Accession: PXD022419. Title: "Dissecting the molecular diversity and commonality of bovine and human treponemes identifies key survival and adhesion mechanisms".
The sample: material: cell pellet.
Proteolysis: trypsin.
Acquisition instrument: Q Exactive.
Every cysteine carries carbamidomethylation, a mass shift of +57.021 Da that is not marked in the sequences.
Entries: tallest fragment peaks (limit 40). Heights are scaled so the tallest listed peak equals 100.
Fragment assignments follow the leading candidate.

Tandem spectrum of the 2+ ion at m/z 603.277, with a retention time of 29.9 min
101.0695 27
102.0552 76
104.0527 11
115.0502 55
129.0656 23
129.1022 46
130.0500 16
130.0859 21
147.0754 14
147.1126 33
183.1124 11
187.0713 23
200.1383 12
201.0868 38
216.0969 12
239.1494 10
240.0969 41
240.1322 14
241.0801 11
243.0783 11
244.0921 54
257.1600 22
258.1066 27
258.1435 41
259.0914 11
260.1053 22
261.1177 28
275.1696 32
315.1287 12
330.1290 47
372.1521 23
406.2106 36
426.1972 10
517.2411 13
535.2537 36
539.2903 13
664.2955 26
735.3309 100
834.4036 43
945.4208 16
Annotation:
  101.0695 immonium Q
  102.0552 immonium E
  104.0527 immonium M
  115.0502 b(2)
  129.1022 y(1)-H2O
  130.0859 y(1)-NH3
  147.1126 y(1)
  187.0713 int(GE)
  201.0868 int(AE)
  216.0969 a(3)
  240.0969 int(EQ-H2O)
  241.0801 int(EE-H2O)
  244.0921 b(3)
  257.1600 y(2)-H2O
  258.1066 int(EQ)
  258.1435 y(2)-NH3
  259.0914 int(EE)
  260.1053 int(MQ)
  275.1696 y(2)
  315.1287 int(GEQ)
  330.1290 int(AEE)
  372.1521 b(4)
  406.2106 y(3)
  517.2411 y(4)-H2O
  535.2537 y(4)
  664.2955 y(5)
  735.3309 y(6)
  834.4036 y(7)
Best hit: GGEQVAEEMQK (very high)
Modifications: none
Matched intensity: 84%
Bond coverage: 9 of 10
Protein: Methyl-accepting transducer domain-containing protein (HMPREF9195_00883, A0AA87TFC8)
Residues: 554-564